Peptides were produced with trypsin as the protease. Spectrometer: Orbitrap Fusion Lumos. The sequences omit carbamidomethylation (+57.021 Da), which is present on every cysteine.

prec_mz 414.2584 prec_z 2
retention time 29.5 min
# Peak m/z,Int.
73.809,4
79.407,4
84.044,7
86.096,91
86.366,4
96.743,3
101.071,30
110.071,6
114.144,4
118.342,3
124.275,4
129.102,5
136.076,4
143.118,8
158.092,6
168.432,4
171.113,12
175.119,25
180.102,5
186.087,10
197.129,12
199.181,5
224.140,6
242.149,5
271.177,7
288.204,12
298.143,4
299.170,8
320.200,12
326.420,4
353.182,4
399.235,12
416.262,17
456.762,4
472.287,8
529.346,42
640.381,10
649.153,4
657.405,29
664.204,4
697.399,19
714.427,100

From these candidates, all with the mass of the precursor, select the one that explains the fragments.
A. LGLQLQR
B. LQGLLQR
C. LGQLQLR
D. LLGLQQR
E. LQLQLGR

C, i.e. LGQLQLR.

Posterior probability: 0.99
What each peak is: 84.044: immonium Q-NH3; 86.096: immonium L/I; 101.071: immonium Q; 143.118: a(2); 158.092: y(1)-NH3; 171.113: b(2); 175.119: y(1); 186.087: int(GQ); 242.149: int(QL); 271.177: a(3); 288.204: y(2); 299.170: b(3); 399.235: y(3)-NH3; 416.262: y(3); 529.346: y(4); 640.381: y(5)-NH3; 657.405: y(5); 697.399: y(6)-NH3; 714.427: y(6)